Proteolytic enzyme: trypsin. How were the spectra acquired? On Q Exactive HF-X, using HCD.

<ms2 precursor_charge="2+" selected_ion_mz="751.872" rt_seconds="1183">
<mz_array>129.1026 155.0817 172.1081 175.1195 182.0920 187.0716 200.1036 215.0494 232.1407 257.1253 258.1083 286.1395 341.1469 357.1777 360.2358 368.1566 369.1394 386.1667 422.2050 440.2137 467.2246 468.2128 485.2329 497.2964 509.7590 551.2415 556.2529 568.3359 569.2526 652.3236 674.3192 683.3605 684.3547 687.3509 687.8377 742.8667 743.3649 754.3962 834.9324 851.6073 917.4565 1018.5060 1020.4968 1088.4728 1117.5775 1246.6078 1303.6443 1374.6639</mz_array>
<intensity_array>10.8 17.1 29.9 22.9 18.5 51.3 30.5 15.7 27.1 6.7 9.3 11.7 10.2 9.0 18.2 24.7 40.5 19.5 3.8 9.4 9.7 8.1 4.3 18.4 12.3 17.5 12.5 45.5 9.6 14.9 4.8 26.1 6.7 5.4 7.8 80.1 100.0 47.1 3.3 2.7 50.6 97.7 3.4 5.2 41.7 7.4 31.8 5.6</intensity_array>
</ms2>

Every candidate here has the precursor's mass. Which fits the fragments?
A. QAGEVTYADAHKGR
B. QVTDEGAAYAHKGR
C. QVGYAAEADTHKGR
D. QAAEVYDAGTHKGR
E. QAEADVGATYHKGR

Option A, QAGEVTYADAHKGR. b and y ions matched to peaks: 20 for A, 7 for B, 6 for C, 9 for D and 9 for E.

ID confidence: 99%
What each peak is:
172.1081  a2
175.1195  y1
182.0920  b2-H2O
187.0716  internal-GE
200.1036  b2
232.1407  y2
257.1253  b3
258.1083  internal-AGE
286.1395  internal-GEV
357.1777  internal-AGEV
360.2358  y3
368.1566  b4-H2O
369.1394  b4-NH3
386.1667  b4
467.2246  b5-H2O
468.2128  b5-NH3
485.2329  b5
497.2964  y4
509.7590  y9++
568.3359  y5
569.2526  b6-NH3
652.3236  y12++
683.3605  y6
687.8377  y13++
742.8667  precursor-H2O++
743.3649  precursor-NH3++
754.3962  y7
917.4565  y8
1018.5060  y9
1117.5775  y10
1246.6078  y11
1303.6443  y12
1374.6639  y13